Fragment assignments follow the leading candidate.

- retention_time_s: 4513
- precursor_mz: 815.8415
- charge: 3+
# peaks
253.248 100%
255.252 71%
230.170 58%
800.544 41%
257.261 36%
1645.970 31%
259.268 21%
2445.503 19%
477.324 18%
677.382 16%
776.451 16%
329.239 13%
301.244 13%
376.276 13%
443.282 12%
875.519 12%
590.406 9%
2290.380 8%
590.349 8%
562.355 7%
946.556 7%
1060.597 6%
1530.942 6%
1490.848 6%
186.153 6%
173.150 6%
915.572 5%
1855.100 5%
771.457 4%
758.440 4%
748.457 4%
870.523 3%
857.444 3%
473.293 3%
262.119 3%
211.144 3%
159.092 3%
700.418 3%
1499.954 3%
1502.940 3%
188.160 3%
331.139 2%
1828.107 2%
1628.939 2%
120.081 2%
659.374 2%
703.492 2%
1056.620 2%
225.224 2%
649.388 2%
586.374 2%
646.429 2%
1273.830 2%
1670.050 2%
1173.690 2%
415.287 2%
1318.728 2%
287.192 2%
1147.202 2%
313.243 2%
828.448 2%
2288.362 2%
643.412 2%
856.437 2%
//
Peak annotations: Imm-F = 120.081, cleaved tag = 230.170, y_3-NH3(2+) = 287.192, a_1 = 301.244, b_1 = 329.239, y_1 = 376.276, a_2 = 415.287, b_2 = 443.282, y_2 = 477.324, a_3 = 562.355, LK[TMT6plex]D internal = 586.374, b_3 = 590.349, y_3 = 590.406, a_4 = 649.388, b_4-H2O = 659.374, b_4 = 677.382, NLK[TMT6plex]D internal = 700.418, y_4 = 703.492, a_5 = 748.457, b_5-H2O = 758.440, b_5 = 776.451, y_5 = 800.544, b_6 = 875.519, y_6 = 915.572, b_7 = 946.556, b_8 = 1060.597, b_9 = 1173.690, y_9 = 1499.954, a_10 = 1502.940, b_10 = 1530.942, b_11-NH3 = 1628.939, b_11 = 1645.970, y_11 = 1670.050, parent = 2445.503
Proposed peptides:
* [TMT6plex]-VNFSVVANLK[TMT6plex]DPLITK[TMT6plex] (99%)
Modified residues: a TMT 6/10/11-plex tag on the N-terminus, a TMT 6/10/11-plex tag on K10 and a TMT 6/10/11-plex tag on K16; Elemental formula: C105[13C]12H196N23[15N]3O29; Theoretical neutral mass: 2444.4975 Da; Mass error: +2.1 ppm; Share of listed intensity explained: 53%; Bond coverage: 15 of 15; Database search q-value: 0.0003; Organism: Pisum sativum; Observed mass: 2444.503 Da; Order not fixed by the main ion series: none

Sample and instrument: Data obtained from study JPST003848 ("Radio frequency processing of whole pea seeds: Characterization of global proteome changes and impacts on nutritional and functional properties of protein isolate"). The material is from Lathyrus oleraceus subsp. oleraceus. Sample conditions: material: seed protein isolate. Proteins were cut into peptides with trypsin. Tandem mass spectra were obtained on Q Exactive.